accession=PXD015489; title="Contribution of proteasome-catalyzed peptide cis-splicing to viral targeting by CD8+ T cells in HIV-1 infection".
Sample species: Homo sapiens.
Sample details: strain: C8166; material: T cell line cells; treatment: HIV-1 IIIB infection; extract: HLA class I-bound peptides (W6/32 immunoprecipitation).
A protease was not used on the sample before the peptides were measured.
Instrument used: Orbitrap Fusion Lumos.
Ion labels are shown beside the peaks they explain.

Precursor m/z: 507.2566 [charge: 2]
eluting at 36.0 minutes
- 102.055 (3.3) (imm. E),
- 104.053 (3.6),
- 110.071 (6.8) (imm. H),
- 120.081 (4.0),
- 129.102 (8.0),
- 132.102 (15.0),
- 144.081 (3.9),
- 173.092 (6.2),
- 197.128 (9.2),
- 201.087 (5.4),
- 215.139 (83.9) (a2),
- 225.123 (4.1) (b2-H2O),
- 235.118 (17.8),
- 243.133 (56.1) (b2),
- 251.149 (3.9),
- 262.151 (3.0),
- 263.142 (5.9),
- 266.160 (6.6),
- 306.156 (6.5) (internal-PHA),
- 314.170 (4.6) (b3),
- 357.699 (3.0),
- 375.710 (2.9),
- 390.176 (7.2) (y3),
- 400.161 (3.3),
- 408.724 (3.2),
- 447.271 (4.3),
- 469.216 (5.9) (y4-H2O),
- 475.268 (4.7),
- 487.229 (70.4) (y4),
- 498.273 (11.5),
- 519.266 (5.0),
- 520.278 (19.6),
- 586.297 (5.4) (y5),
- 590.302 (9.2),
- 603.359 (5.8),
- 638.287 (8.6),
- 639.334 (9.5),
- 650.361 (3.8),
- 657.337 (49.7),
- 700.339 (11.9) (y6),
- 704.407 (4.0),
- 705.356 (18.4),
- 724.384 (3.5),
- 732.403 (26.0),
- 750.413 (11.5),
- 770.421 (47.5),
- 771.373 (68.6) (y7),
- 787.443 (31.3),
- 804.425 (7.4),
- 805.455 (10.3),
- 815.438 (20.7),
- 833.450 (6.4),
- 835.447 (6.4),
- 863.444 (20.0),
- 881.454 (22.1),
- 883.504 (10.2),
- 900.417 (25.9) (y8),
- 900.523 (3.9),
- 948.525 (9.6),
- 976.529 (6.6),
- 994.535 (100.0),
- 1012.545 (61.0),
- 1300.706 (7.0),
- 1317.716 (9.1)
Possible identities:
1. LEANVPHAY: 99%
Mods: none; Precursor mass error: +0.8 ppm; Share of listed intensity explained: 35%; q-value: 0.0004; From protein: Mannose-6-phosphate isomerase (MPI, P34949); Protein positions: 270-278; Taxon: Homo sapiens; Neutral mass: 1012.499 Da; Order taken from the database: H7-Y9
Probably mixed in: ELLHKEML, 2+, precursor 506.78. Ions: y1 132.10, y2 263.14, y4 520.28, y5 657.34, b6 750.41, y6 770.42, b7 881.45, y7 883.50